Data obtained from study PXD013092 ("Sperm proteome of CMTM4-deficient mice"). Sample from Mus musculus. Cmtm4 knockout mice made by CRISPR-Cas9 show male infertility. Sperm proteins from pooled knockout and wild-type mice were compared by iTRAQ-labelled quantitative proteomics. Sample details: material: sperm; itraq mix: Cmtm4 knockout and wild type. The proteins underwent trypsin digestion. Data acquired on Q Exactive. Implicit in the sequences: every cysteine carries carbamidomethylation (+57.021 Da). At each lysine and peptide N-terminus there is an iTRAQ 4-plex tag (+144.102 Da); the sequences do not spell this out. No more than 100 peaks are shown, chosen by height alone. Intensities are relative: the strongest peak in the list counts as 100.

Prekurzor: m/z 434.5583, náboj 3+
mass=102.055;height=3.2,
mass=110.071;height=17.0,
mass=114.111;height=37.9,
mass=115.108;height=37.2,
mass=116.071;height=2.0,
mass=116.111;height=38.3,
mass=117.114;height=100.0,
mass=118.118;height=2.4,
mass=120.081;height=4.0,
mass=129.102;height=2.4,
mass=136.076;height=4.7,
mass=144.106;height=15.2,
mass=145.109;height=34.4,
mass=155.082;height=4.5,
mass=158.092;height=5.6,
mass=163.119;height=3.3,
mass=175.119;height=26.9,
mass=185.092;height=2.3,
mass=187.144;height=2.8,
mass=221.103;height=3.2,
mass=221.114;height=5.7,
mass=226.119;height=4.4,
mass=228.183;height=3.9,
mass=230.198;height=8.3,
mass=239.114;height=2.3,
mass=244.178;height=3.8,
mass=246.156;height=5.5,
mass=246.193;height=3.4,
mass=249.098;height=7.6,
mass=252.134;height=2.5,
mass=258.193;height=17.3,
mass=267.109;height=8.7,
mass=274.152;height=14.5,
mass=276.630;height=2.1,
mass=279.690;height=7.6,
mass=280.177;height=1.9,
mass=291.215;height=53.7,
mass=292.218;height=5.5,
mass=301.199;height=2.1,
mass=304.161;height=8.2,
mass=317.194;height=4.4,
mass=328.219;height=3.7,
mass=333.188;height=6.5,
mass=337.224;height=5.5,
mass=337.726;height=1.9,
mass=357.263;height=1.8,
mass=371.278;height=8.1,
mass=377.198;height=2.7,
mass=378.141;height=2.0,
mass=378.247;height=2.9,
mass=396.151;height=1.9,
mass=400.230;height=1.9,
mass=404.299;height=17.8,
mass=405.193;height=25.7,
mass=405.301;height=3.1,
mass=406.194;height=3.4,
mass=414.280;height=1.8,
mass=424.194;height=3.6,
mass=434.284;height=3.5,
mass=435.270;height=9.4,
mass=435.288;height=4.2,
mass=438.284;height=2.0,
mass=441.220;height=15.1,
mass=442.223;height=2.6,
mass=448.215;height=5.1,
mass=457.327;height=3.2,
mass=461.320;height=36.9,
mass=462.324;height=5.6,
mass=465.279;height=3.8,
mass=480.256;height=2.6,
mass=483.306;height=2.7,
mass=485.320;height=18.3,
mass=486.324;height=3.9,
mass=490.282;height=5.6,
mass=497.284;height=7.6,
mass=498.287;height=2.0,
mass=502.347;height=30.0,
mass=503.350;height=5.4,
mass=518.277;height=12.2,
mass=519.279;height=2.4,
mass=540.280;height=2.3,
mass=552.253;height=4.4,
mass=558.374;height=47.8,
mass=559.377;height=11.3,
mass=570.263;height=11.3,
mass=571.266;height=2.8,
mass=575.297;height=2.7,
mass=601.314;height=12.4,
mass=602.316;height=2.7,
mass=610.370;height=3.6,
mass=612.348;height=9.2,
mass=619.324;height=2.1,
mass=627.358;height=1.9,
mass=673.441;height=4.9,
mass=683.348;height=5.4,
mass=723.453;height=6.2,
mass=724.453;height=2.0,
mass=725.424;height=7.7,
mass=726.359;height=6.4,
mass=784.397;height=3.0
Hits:
  EMITLEHER | 0.99
Mods: only the fixed ones | Formula: C52[13C]3H92N15[15N]O18S | Calculated monoisotopic mass: 1300.6567 Da | Mass error: -2.8 ppm | Bonds covered: 8 of 8 | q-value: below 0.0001 | Protein: DPY30 domain-containing protein 1 (Dydc1, Q9D9T0) | Protein's organism: Mus musculus
Peaks accounted for: 175.119 is y1, 304.161 is y2, 441.220 is y3, 221.114 is y3^2, 570.263 is y4, 683.348 is y5, 784.397 is y6, 274.152 is b1, 405.193 is b2, 518.277 is b3, 619.324 is b4, 158.092 is y1-NH3, 424.194 is y3-NH3, 552.253 is y4-H2O, 276.630 is y4-H2O^2, 601.314 is b4-H2O, 246.156 is a1, 377.198 is a2, 490.282 is a3, 378.141 is int EHE-H2O, 396.151 is int EHE, 102.055 is E immonium, 110.071 is H immonium, 145.109 is intact tag, 114.111 is tag reporter, 115.108 is tag reporter, 116.111 is tag reporter, 117.114 is tag reporter, 118.118 is tag reporter+i, 406.194 is b2+i, 442.223 is y3+i, 519.279 is b3+i, 571.266 is y4+i, 602.316 is b4-H2O+i